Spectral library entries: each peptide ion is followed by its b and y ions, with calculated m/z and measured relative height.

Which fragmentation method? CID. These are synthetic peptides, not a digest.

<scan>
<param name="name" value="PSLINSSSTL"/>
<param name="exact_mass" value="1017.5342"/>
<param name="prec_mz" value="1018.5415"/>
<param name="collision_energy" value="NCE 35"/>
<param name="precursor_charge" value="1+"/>
<x>298.176 411.260 494.246 525.303 608.289 612.335 699.367 721.373 786.399 834.457 887.447 921.489</x>
<i>14 18 10 69 76 25 36 36 23 40 100 8</i>
<assignment>"b3" "b4" "y5" "b5" "y6" "b6" "b7" "y7" "b8" "y8" "b9" "y9"</assignment>
</scan>

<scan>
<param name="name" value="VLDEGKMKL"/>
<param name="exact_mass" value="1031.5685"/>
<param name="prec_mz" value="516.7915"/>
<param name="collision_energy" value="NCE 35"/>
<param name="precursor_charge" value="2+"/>
<x>213.160 260.197 288.681 328.187 353.202 387.197 391.237 410.715 451.244 457.229 467.257 576.354 642.346 705.396 773.386 820.423 901.481 933.507</x>
<i>27 8 1 14 3 4 6 32 31 6 44 24 5 22 12 100 8 7</i>
<assignment>"b2" "y2" "y5^2+" "b3" "y6^2+" "b7^2+" "y3" "y7^2+" "b8^2+" "b4" "y8^2+" "y5" "b6" "y6" "b7" "y7" "b8" "y8"</assignment>
</scan>

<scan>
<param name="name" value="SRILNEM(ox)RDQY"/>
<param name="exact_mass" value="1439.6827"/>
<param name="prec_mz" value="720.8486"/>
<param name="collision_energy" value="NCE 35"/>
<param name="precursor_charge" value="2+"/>
<x>244.140 310.140 357.224 425.167 470.309 486.198 508.769 542.740 566.282 581.268 584.352 599.282 630.312 677.333 713.394 728.303 857.346 860.429 971.389 1084.473 1197.557</x>
<i>3 1 2 1 5 10 6 2 100 4 9 3 9 2 35 9 2 3 4 3 4</i>
<assignment>"b2" "y2" "b3" "y3" "b4" "y7^2+" "b8^2+" "y8^2+" "b9^2+" "y4" "b5" "y9^2+" "b10^2+" "y10^2+" "b6" "y5" "y6" "b7" "y7" "y8" "y9"</assignment>
</scan>

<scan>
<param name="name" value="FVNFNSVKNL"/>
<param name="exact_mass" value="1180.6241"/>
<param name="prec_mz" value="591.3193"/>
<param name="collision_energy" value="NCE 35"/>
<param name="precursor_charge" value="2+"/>
<x>246.145 247.144 361.187 374.240 468.251 468.751 473.308 508.255 517.785 525.772 560.340 622.298 674.383 709.330 808.399 821.452 935.495 936.494 1034.563 1050.537</x>
<i>28 34 25 53 7 12 12 28 13 70 54 14 41 11 33 27 100 78 6 15</i>
<assignment>"y2" "b2" "b3" "y3" "y8^2+" "b8^2+" "y4" "b4" "y9^2+" "b9^2+" "y5" "b5" "y6" "b6" "b7" "y7" "y8" "b8" "y9" "b9"</assignment>
</scan>